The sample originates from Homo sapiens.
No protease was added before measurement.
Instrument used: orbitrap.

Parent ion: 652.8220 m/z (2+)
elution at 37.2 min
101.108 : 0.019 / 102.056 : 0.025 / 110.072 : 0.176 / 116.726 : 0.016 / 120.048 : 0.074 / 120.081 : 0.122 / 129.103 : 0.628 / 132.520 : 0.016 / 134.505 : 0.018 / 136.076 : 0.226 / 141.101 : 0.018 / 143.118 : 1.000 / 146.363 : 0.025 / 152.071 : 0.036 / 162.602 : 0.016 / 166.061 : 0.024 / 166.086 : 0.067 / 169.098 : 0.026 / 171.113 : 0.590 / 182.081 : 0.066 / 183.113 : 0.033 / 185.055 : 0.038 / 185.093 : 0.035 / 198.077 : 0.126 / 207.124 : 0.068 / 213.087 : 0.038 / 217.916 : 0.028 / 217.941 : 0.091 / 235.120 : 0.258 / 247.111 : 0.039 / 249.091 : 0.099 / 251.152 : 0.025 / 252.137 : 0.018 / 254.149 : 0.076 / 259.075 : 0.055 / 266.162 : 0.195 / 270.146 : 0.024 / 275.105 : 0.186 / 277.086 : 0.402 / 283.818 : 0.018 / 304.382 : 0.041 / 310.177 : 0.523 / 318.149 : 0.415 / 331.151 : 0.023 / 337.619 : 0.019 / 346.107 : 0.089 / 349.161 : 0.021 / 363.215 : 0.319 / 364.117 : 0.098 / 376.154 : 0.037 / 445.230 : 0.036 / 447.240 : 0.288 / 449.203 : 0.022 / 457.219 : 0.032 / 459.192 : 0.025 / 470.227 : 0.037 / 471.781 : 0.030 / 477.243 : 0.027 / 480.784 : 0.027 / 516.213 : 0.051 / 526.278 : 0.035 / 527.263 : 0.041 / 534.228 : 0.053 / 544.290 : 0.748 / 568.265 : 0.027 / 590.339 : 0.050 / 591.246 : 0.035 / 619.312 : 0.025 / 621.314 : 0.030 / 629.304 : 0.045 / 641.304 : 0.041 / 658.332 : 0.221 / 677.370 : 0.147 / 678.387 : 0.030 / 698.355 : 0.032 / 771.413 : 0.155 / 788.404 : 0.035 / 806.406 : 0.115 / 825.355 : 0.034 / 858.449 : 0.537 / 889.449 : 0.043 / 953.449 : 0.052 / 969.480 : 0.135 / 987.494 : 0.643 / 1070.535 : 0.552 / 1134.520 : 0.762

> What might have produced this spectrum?
AVM(+15.99)ESINPHKY
P(correct): 99%

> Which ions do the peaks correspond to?
* 101.11 = imm K
* 102.06 = imm E
* 110.07 = imm H
* 136.08 = imm Y
* 143.12 = a2
* 171.11 = b2
* 182.08 = y1
* 207.12 = int PH-CO
* 235.12 = int PH
* 247.11 = int VM(+15.99)
* 249.09 = int M(+15.99)E-CO
* 254.15 = b3-CH4SO
* 259.08 = int M(+15.99)E-H2O
* 266.16 = int HK
* 277.09 = int M(+15.99)E
* 310.18 = y2
* 318.15 = b3
* 346.11 = int M(+15.99)ES-H2O
* 349.16 = int NPH
* 363.22 = int PHK
* 364.12 = int M(+15.99)ES
* 376.15 = int VM(+15.99)E
* 447.24 = y3
* 470.23 = b5-CH4SO
* 516.21 = b5-H2O
* 526.28 = y4-H2O
* 527.26 = y4-NH3
* 534.23 = b5
* 544.29 = y4
* 629.30 = b6-H2O
* 641.30 = y5-NH3
* 658.33 = y5
* 771.41 = y6
* 858.45 = y7
* 969.48 = y8-H2O
* 987.49 = y8
* 1070.54 = y9-CH4SO
* 1134.52 = y9

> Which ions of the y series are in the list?
y1, y2, y3, y4, y5, y6, y7, y8 and y9.

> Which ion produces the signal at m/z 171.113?
The signal at m/z 171.113 is annotated b2: the first 2 residues (AV), charge 1+.

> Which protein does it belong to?
Elongator complex protein 1 (ELP1, O95163), residues 825 to 835.